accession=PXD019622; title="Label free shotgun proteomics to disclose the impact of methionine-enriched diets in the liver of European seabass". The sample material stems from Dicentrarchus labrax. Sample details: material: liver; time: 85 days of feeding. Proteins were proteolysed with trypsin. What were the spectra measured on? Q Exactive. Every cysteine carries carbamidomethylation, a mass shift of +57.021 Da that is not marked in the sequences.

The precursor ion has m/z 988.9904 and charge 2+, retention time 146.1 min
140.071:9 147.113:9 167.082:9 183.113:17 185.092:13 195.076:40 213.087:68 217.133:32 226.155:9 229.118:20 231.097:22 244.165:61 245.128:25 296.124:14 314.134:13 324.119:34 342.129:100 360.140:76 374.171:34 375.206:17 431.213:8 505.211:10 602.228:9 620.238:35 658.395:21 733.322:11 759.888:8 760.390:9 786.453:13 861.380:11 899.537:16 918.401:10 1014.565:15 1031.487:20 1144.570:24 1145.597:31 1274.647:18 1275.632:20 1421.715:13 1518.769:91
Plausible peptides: {"ETEVPFEMDIQGLLMPK": "99%"}
Error: +1.4 ppm | Explained intensity: 75% | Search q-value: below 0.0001 | Measured neutral mass: 1975.966 Da | Order taken from the database: E1-T2, G12-L14
Annotation:
140.071 9 ?
147.113 9 y(1)
167.082 9 ?
183.113 17 ?
185.092 13 ?
195.076 40 ?
213.087 68 b(2)-H2O
217.133 32 internal PF-CO
226.155 9 y(2)-H2O
229.118 20 internal EV
231.097 22 b(2)
244.165 61 y(2)
245.128 25 internal PF
296.124 14 ?
314.134 13 ?
324.119 34 ?
342.129 100 b(3)-H2O
360.140 76 b(3)
374.171 34 internal PFE
375.206 17 y(3)
431.213 8 ?
505.211 10 internal PFEM
602.228 9 ?
620.238 35 internal PFEMD
658.395 21 y(6)
733.322 11 internal PFEMDI
759.888 8 y(13)++
760.390 9 y(13)++ isotope
786.453 13 y(7)
861.380 11 ?
899.537 16 y(8)
918.401 10 ?
1014.565 15 y(9)
1031.487 20 ?
1144.570 24 ?
1145.597 31 y(10)
1274.647 18 y(11)
1275.632 20 ?
1421.715 13 y(12)
1518.769 91 y(13)